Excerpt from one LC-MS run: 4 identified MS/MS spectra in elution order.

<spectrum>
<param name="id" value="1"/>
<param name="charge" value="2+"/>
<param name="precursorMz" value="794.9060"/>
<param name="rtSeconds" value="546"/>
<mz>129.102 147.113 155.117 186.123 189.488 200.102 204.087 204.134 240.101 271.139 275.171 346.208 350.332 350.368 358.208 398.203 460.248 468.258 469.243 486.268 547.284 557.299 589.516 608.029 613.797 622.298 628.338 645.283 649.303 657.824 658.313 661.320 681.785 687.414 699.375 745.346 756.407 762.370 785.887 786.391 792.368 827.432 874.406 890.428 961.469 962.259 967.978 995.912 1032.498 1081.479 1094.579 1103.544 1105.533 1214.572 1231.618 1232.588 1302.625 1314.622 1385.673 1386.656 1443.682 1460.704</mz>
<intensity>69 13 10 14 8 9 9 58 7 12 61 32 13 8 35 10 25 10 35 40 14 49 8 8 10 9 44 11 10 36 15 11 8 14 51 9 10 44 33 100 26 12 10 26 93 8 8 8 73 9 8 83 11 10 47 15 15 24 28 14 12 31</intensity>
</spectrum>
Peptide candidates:
1. KSAAQAAAQTNSNAAGK (0.99)
Fragment assignments: 129.102 = y(1)-H2O, 147.113 = y(1), 186.123 = y(2)-H2O, 200.102 = internal-AQ, 204.134 = y(2), 271.139 = internal-AAQ, 275.171 = y(3), 346.208 = y(4), 358.208 = b(4), 460.248 = y(5), 468.258 = b(5)-H2O, 469.243 = b(5)-NH3, 486.268 = b(5), 547.284 = y(6), 557.299 = b(6), 613.797 = b(13)-NH3²⁺, 622.298 = b(13)²⁺, 628.338 = b(7), 649.303 = b(14)-NH3²⁺, 657.824 = b(14)²⁺, 661.320 = y(7), 699.375 = b(8), 745.346 = y(8)-NH3, 762.370 = y(8), 785.887 = precursor-H2O²⁺, 786.391 = precursor-NH3²⁺, 827.432 = b(9), 890.428 = y(9), 961.469 = y(10), 1032.498 = y(11), 1103.544 = y(12), 1214.572 = y(13)-NH3, 1231.618 = y(13), 1302.625 = y(14), 1314.622 = b(14), 1385.673 = b(15), 1443.682 = y(16)-NH3, 1460.704 = y(16)

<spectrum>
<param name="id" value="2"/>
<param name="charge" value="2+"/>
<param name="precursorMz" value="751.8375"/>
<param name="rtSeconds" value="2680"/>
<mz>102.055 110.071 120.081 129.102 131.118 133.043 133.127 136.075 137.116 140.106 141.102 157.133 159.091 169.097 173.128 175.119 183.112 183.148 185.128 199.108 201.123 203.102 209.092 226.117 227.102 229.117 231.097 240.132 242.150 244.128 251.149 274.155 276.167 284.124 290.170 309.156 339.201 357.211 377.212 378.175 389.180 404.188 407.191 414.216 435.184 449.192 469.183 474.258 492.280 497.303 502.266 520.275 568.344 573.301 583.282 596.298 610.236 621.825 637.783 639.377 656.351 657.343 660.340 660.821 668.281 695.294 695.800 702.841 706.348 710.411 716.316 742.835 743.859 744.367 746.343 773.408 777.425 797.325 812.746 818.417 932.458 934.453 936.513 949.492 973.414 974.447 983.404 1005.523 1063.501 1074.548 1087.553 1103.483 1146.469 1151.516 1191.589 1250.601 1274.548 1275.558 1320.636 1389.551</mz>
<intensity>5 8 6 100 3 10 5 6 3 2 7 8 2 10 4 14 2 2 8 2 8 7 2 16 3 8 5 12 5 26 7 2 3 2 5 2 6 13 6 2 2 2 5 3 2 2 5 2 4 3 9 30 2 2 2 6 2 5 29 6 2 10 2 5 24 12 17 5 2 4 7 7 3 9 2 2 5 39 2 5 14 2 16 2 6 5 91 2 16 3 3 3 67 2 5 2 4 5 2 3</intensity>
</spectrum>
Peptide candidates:
1. IDKYWEC(+57.02)MTTR (0.99)
Fragment assignments: 102.055 = imm. E, 133.043 = imm. C(cam), 136.075 = imm. Y, 159.091 = imm. W, 175.119 = y(1), 201.123 = a(2), 203.102 = internal-TT, 229.117 = b(2), 244.128 = internal-DK, 276.167 = y(2), 339.201 = b(3)-H2O, 357.211 = b(3), 377.212 = y(3), 407.191 = internal-DKY, 492.280 = a(4), 502.266 = b(4)-H2O, 520.275 = b(4), 637.783 = y(9)²⁺, 668.281 = y(5), 695.294 = y(10)²⁺, 695.800 = y(10)²⁺ iso1, 706.348 = b(5), 742.835 = precursor-H2O²⁺, 797.325 = y(6), 983.404 = y(7), 1146.469 = y(8), 1274.548 = y(9), 1275.558 = y(9) iso1

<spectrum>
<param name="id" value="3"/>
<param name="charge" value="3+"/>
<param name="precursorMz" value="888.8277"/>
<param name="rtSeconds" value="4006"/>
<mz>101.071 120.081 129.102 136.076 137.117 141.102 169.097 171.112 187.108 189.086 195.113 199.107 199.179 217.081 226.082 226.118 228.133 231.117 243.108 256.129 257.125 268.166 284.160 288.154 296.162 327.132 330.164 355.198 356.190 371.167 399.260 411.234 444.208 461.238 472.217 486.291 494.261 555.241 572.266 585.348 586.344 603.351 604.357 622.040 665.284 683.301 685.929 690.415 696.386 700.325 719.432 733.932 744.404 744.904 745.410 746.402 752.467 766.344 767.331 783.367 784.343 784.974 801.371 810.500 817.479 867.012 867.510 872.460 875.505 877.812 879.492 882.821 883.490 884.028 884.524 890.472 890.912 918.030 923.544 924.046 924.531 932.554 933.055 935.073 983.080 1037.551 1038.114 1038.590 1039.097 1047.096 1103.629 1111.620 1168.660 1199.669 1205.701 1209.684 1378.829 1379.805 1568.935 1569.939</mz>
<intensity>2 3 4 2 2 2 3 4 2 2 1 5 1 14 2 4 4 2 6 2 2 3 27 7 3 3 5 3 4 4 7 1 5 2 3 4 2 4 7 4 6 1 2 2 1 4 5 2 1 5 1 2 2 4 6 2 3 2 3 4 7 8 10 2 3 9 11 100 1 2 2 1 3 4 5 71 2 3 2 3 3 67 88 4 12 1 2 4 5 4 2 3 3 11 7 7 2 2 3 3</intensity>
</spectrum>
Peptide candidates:
1. SEINQQTPPTPTPRPPLPVKSPAVL (0.99)
Fragment assignments: 101.071 = imm. Q, 189.086 = a(2), 217.081 = b(2), 256.129 = internal-SPA, 268.166 = internal-PAV, 296.162 = internal-TPP, 330.164 = b(3), 355.198 = internal-SPAV, 356.190 = internal-INQ, 371.167 = internal-NQQ, 399.260 = y(4), 444.208 = b(4), 472.217 = internal-NQQT, 486.291 = y(5), 494.261 = internal-PPTPT, 555.241 = b(5)-NH3, 572.266 = b(5), 683.301 = b(6)-NH3, 685.929 = y(13)²⁺, 700.325 = b(6), 783.367 = b(7)-H2O, 784.343 = b(7)-NH3, 784.974 = y(15)²⁺, 801.371 = b(7), 810.500 = y(8), 875.505 = y(17)-NH3²⁺, 882.821 = precursor-H2O³⁺, 884.028 = y(17)²⁺, 884.524 = y(17)²⁺ iso1, 923.544 = y(18)-H2O²⁺, 924.046 = y(18)-NH3²⁺, 932.554 = y(18)²⁺, 933.055 = y(18)²⁺ iso1, 983.080 = y(19)²⁺, 1038.590 = y(20)-NH3²⁺, 1039.097 = y(20)-NH3²⁺ iso1, 1568.935 = y(15), 1569.939 = y(15) iso1

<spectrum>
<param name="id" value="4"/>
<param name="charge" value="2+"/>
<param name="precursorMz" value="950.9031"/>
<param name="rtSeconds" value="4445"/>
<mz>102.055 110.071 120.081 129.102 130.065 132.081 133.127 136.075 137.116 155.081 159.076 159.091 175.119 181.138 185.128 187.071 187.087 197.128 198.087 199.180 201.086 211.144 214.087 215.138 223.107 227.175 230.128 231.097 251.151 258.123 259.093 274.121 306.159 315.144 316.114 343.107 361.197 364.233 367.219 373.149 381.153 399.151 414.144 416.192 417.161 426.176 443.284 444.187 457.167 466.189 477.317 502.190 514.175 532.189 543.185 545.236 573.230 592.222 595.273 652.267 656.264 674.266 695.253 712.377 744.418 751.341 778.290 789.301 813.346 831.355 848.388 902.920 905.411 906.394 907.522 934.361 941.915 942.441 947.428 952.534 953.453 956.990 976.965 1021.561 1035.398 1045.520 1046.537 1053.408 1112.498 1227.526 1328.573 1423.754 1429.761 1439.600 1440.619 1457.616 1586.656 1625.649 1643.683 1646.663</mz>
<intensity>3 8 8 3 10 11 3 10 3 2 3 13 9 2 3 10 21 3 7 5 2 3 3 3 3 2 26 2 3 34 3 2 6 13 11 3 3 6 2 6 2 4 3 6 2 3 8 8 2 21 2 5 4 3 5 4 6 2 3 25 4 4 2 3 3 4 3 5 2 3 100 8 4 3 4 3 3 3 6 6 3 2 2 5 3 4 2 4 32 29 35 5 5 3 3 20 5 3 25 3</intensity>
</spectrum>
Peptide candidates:
1. AWGEETDYTPVWC(+57.02)MR (0.99)
Fragment assignments: 102.055 = imm. E, 136.075 = imm. Y, 159.076 = internal-GE-CO, 159.091 = imm. W, 175.119 = y(1), 187.071 = internal-GE, 197.128 = internal-PV, 230.128 = a(2), 231.097 = internal-ET, 258.123 = b(2), 259.093 = internal-EE, 306.159 = y(2), 315.144 = b(3), 316.114 = internal-GEE, 373.149 = internal-WGE, 416.192 = a(4), 417.161 = internal-GEET, 426.176 = b(4)-H2O, 444.187 = b(4), 466.189 = y(3), 502.190 = internal-WGEE, 545.236 = a(5), 573.230 = b(5), 652.267 = y(4), 656.264 = b(6)-H2O, 751.341 = y(5), 789.301 = b(7), 831.355 = y(6)-NH3, 848.388 = y(6), 934.361 = b(8)-H2O, 1035.398 = b(9)-H2O, 1053.408 = b(9), 1112.498 = y(8), 1227.526 = y(9), 1328.573 = y(10), 1439.600 = y(11)-H2O, 1457.616 = y(11), 1586.656 = y(12), 1643.683 = y(13)

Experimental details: The sample analysed here came from Homo sapiens. Recorded for this sample: extract: whole proteome; method: triplex SILAC (light/medium/heavy), basic reversed-phase fractionation, Q Exactive; silac mix: light lenalidomide 1 uM, medium lenalidomide 10 uM, heavy DMSO; fraction: 09. How were the ions fragmented? By HCD.